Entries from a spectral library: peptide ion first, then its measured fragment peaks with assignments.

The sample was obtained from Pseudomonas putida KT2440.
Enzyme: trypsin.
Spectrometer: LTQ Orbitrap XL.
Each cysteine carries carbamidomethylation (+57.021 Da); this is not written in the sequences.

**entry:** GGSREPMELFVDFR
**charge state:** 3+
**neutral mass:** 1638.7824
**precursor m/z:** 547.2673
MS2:
120.08|95 imm F,
129.10|38,
136.08|4,
173.13|31,
175.12|23 y1+,
191.12|12,
292.69|7,
320.16|32,
322.19|100 y2+,
437.21|19 y3+,
536.28|24 y4+,
584.38|22,
600.38|8,
683.35|49 y5+,
715.32|11 b7+,
796.43|12 y6+,
844.36|54 b8+,
925.48|3 y7+,
957.44|8 b9+
$$$$
Posterior probability: 99%

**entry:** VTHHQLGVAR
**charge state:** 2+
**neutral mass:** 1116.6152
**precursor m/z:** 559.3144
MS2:
84.08|21,
110.07|55 imm H,
129.10|50,
175.12|25 y1+,
275.12|7 HH internal,
320.17|12 b3-H2O+,
338.18|22 b3+,
390.73|40 y7++,
402.24|11 y4+,
447.24|3,
459.26|100 y8++,
509.78|24 y9++,
515.33|15 y5+,
550.31|11 precursor-H2O++,
643.39|43 y6+,
780.44|72 y7+
$$$$
Posterior probability: 99%